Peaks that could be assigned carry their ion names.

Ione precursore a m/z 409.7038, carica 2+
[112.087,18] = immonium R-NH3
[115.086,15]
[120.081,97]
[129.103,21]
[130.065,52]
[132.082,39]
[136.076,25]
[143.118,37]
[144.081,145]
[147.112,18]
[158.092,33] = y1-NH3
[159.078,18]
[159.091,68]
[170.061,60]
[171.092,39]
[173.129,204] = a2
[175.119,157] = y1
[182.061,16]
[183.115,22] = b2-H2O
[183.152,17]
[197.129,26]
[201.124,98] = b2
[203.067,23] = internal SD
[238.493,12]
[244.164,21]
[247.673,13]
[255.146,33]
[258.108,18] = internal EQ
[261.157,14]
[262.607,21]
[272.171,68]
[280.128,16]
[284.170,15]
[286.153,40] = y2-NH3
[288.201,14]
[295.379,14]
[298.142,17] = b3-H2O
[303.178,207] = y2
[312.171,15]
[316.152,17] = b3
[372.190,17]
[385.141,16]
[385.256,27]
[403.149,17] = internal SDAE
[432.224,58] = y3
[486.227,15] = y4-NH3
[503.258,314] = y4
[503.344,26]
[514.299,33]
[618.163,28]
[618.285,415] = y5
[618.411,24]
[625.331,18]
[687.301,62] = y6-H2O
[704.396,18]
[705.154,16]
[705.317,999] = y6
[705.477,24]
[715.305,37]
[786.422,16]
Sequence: ISDAEQR (99%)
Modified residues: none | Matched intensity: 69% | Bonds covered: 6 of 6 | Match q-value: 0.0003 | Source protein: Keratin, type II cytoskeletal 1 (KRT1, P04264) | Residues: 426-432 | Taxon: Homo sapiens | Measured neutral mass: 817.393 Da

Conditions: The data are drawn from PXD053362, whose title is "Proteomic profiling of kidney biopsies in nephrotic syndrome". The sample was sourced from Homo sapiens. Recorded for this sample: material: laser-microdissected kidney biopsy tissue (FFPE); clinical group: idiopathic nephrotic syndrome. Enzyme: trypsin. The instrument was Orbitrap Exploris 480, and the fragmentation method was HCD.